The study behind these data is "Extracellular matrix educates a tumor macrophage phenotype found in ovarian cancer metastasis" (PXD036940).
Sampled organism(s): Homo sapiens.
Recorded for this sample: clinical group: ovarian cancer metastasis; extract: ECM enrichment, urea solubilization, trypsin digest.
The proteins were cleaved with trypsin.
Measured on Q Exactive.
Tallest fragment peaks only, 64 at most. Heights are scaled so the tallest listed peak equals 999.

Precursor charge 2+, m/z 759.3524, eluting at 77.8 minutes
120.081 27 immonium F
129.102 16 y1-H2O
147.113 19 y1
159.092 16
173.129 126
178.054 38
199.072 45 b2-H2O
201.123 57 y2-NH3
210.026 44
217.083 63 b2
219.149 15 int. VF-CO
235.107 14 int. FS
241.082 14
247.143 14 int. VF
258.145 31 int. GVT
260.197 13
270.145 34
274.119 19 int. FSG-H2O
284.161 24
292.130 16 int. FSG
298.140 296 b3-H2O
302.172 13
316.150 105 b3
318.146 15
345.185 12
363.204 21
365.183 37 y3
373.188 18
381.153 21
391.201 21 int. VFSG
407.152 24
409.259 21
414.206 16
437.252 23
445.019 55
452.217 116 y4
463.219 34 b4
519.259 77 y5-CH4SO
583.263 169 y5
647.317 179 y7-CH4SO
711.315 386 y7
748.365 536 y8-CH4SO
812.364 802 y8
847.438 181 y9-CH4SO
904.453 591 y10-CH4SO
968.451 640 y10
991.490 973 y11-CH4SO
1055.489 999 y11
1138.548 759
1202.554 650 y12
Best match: DTVFSGVTGAMSM[+15.9949]AK (99%)
PTMs: oxidation on M13
Molecular formula: C63H104N16O23S2
Calculated mass: 1516.6902 Da
Error: +0.1 ppm
Explained intensity: 84%
Protein: Perilipin-4 (PLIN4, Q96Q06)
Position in protein: 995-1009
Organism: Homo sapiens